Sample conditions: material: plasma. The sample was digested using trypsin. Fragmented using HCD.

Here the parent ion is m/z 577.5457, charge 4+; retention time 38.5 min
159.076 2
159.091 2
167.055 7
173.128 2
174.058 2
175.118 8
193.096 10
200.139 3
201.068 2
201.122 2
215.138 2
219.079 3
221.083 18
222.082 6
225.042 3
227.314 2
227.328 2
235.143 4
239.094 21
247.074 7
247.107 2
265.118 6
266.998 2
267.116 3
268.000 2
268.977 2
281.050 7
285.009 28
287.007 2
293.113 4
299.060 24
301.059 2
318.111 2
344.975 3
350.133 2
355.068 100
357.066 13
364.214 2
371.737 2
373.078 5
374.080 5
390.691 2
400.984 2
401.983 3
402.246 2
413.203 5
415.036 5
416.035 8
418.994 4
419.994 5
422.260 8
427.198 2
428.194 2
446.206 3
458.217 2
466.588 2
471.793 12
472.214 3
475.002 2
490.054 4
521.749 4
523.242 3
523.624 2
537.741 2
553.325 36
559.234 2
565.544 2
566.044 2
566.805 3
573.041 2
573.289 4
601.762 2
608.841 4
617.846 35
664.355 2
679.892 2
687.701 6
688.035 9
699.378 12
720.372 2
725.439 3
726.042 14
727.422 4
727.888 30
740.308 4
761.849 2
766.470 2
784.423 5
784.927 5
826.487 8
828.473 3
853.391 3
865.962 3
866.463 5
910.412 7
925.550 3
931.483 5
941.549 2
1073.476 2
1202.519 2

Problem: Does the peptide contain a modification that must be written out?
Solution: No modification to report.

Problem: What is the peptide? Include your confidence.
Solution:
#1 MDAKMYLGYEYVTAIRNLR (very high)

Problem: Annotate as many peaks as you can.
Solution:
y1+	175.12
a2+	219.08
b2+	247.07
b3+	318.11
int GYE	350.13
y6++	371.74
y3+	402.25
y7++	422.26
b7++	427.20
b4-H2O+	428.19
b4+	446.21
y11+++	466.59
y8++	471.79
y9++	553.33
b5-H2O+	559.23
prec-H2O++++	573.04
prec-NH3++++	573.29
b10++	601.76
y10-H2O++	608.84
y10++	617.85
y17+++	687.70
y17+++ 13C	688.04
y11++	699.38
y6-NH3+	725.44
y18+++	726.04
y12++	727.89
b6+	740.31
y13++	784.42
y13++ 13C	784.93
y7-NH3+	826.49
b7+	853.39
y14++	865.96
y14++ 13C	866.46
b8+	910.41
y8-NH3+	925.55
y15++	931.48
b9+	1073.48
b10+	1202.52